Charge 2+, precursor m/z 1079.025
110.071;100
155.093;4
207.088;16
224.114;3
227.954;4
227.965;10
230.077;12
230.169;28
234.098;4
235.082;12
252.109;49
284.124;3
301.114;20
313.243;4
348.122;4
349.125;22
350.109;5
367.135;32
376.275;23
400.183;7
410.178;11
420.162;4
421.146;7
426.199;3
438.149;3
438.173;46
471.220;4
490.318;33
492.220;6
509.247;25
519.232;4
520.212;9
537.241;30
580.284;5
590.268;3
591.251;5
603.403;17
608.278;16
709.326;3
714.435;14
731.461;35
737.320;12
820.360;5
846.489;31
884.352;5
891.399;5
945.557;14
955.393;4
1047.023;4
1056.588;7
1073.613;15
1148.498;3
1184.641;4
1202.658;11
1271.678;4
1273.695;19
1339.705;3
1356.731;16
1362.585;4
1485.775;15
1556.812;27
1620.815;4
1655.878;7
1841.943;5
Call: HNDAVAEM[Oxidation]AEQVDQLNK[TMT6plex] - 98%
Theoretical neutral mass: 2156.0371 Da; Share of listed intensity explained: 93%; Bonds covered: 15 of 16; Residues whose order the peaks leave open: H1-N2
Peak labels: 110.071 -> immonium H; 224.114 -> a2; 230.077 -> ND internal; 230.169 -> intact tag; 234.098 -> b2-18; 235.082 -> b2-17; 252.109 -> b2; 301.114 -> NDA internal; 348.122 -> AEM[Oxidation] internal; 349.125 -> b3-18; 350.109 -> b3-17; 367.135 -> b3; 376.275 -> y1; 400.183 -> NDAV internal; 410.178 -> a4; 420.162 -> b4-18; 421.146 -> b4-17; 438.173 -> b4; 471.220 -> QVDQ internal; 490.318 -> y2; 509.247 -> a5; 519.232 -> b5-18; 520.212 -> b5-17; 537.241 -> b5; 580.284 -> a6; 590.268 -> b6-18; 591.251 -> b6-17; 603.403 -> y3; 608.278 -> b6; 709.326 -> a7; 714.435 -> y4-17; 731.461 -> y4; 737.320 -> b7; 820.360 -> b8-64; 846.489 -> y5; 884.352 -> b8; 891.399 -> b16^2; 945.557 -> y6; 955.393 -> b9; 1047.023 -> precursor-64^2; 1056.588 -> y7-17; 1073.613 -> y7; 1148.498 -> b11-64; 1184.641 -> y8-18; 1202.658 -> y8; 1273.695 -> y9; 1356.731 -> y10-64; 1362.585 -> b13-64; 1485.775 -> y11-64; 1556.812 -> y12-64; 1620.815 -> y12; 1655.878 -> y13-64; 1841.943 -> y15-64

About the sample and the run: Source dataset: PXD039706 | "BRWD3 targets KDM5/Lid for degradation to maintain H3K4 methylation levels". In terms of species, the sample is from Drosophila melanogaster. Sample details: material: embryos; time: 18-24 h after egg laying; extract: anti-HA immunoprecipitation; mixed conditions: BRWD3-HA IP and Oregon-R control IP, 3 replicates each. Protease: trypsin. Instrument used: Orbitrap Fusion. Fragmentation used: HCD.